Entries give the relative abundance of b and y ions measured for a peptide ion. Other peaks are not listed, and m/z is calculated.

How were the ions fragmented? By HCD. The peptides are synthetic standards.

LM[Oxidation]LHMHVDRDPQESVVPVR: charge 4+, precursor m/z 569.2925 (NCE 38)
<pre>
1) 175.119=51 <y1>
2) 186.124=10 <y3²⁺>
3) 261.127=17 <b2>
4) 274.187=9 <y2>
5) 371.240=100 <y3>
6) 374.211=2 <b3>
7) 470.309=40 <y4>
8) 497.236=9 <b8²⁺>
9) 511.270=9 <b4>
10) 540.254=2 <b13³⁺>
11) 569.264=3 <b14³⁺>
12) 569.377=39 <y5>
13) 632.800=9 <b10²⁺>
14) 634.320=3 <y16³⁺>
15) 641.349=19 <y11²⁺>
16) 656.409=29 <y6>
17) 698.863=16 <y12²⁺>
18) 745.356=8 <b12²⁺>
19) 748.397=26 <y13²⁺>
20) 779.369=3 <b6>
21) 785.452=13 <y7>
22) 809.877=3 <b13²⁺>
23) 816.926=34 <y14²⁺>
24) 853.393=5 <b14²⁺>
25) 882.446=34 <y15²⁺>
26) 1010.563=26 <y9>
</pre>

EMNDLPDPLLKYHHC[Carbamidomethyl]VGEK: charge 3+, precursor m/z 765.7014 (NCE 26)
<pre>
1) 261.090=6 <b2>
2) 333.177=3 <y3>
3) 490.160=6 <b4>
4) 592.276=4 <y5>
5) 729.335=4 <y6>
6) 740.890=31 <y12²⁺>
7) 798.404=3 <y13²⁺>
8) 846.930=100 <y14²⁺>
9) 866.394=1 <y7>
10) 903.472=11 <y15²⁺>
11) 960.985=10 <y16²⁺>
12) 1010.474=1 <b17²⁺>
13) 1018.007=23 <y17²⁺>
14) 1029.457=3 <y8>
</pre>

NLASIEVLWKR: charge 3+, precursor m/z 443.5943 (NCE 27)
<pre>
1) 175.119=9 <y1>
2) 228.134=20 <b2>
3) 299.171=6 <b3>
4) 301.692=2 <y4²⁺>
5) 303.214=7 <y2>
6) 351.227=7 <y5²⁺>
7) 415.748=21 <y6²⁺>
8) 472.290=23 <y7²⁺>
9) 489.293=26 <y3>
10) 515.806=44 <y8²⁺>
11) 551.324=100 <y9²⁺>
12) 602.377=29 <y4>
13) 607.866=7 <y10²⁺>
14) 701.446=24 <y5>
15) 830.488=32 <y6>
16) 840.483=1 <b8>
17) 943.572=6 <y7>
18) 1030.604=1 <y8>
</pre>